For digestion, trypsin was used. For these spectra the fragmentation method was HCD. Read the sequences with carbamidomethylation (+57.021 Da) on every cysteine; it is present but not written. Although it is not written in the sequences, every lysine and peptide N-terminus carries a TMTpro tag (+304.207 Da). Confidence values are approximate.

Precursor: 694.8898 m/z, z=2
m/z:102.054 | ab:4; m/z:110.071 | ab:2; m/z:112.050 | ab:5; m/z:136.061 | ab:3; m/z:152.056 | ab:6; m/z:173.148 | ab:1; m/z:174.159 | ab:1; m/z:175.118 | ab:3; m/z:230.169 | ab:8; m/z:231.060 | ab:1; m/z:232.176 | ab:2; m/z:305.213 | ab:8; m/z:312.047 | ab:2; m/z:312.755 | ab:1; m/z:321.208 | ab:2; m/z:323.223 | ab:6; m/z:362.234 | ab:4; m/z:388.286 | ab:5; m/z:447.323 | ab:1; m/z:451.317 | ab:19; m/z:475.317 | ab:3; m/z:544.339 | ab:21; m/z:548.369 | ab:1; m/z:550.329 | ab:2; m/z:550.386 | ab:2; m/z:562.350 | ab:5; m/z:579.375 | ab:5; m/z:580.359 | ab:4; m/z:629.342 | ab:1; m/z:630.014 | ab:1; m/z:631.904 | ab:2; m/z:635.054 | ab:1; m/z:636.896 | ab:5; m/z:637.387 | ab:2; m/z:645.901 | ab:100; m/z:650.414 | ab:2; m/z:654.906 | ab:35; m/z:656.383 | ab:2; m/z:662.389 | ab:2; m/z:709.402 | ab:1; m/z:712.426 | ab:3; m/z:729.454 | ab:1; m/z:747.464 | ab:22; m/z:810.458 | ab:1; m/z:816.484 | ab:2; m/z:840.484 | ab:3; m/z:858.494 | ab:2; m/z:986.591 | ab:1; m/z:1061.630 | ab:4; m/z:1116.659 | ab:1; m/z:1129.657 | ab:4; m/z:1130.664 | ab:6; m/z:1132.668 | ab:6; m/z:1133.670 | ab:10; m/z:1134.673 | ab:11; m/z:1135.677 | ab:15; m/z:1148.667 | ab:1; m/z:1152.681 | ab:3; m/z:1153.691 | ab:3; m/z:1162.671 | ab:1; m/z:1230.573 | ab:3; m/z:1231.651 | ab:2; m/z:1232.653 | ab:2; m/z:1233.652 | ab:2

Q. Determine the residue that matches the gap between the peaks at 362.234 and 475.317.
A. Measured gap 113.083 versus residue mass 113.084: a match to leucine or isoleucine (L/I).

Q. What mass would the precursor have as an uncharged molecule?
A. Subtract 1.00728 from the m/z and multiply the result by 2: 1387.765 Da.

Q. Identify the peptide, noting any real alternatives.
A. GLS(ph)PAQK, 0.99

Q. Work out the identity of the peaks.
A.
whole tag	305.21
b1	362.23
a2	447.32
y1	451.32
b2	475.32
b3-H3PO4	544.34
y2-NH3	562.35
y2	579.38
p-H3PO4^2+	645.90
y3	650.41
b5-H3PO4	712.43
y4-H2O	729.45
y4	747.46
y5-H3PO4	816.48
b6-H3PO4	840.48

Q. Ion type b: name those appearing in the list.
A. b1 and b2.

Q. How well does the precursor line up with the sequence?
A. Theoretical m/z = 694.8934, thus error = -5.1 ppm.